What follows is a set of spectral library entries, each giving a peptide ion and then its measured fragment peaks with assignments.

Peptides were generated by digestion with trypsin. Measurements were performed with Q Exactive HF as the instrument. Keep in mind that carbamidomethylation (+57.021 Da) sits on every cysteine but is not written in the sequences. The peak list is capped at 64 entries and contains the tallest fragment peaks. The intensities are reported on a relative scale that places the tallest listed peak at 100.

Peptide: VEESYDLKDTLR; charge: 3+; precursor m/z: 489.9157
120.081=59
126.055=12
129.103=79
130.086=19
133.086=10
136.076=100 "imm Y"
147.113=21
159.112=11
175.119=30 "y(1)"
187.144=40 "internal TL-CO"
189.085=12
201.123=53 "a(2)"
215.140=16 "internal TL"
216.850=33
223.108=27
229.118=16 "b(2)"
231.098=16
288.201=12 "y(2)"
327.016=10
328.116=13
348.385=12
362.141=12
366.131=19 "internal SYD"
389.251=29 "y(3)"
435.434=11
504.279=47 "y(4)"
505.271=13
610.793=10
632.369=49 "y(5)"
745.456=29 "y(6)"
860.481=31 "y(7)"
1017.633=13
Probability correct: 0.99

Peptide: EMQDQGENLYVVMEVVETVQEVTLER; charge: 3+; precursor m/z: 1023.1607
136.076=100 "imm Y"
167.082=28
175.119=81 "y(1)"
183.113=18 "internal TV-H2O"
201.123=27 "internal TV"
216.370=47
228.135=15 "internal NL"
231.116=36 "internal VM"
261.091=74 "b(2)"
280.264=15
304.162=20 "y(2)"
360.158=50 "internal VME"
397.620=14
417.243=35 "y(3)"
518.294=54 "y(4)"
611.635=18
617.359=48 "y(5)"
746.399=29 "y(6)"
803.300=22
874.458=65 "y(7)"
973.531=38 "y(8)"
1028.392=22 "b(9)-NH3"
1045.417=31 "b(9)"
1074.574=60 "y(9)"
1185.592=20 "y(10)-H2O"
1203.612=55 "y(10)"
1208.496=19 "b(10)"
1302.692=73 "y(11)"
1307.556=20 "b(11)"
1530.826=17 "y(13)"
Probability correct: 0.99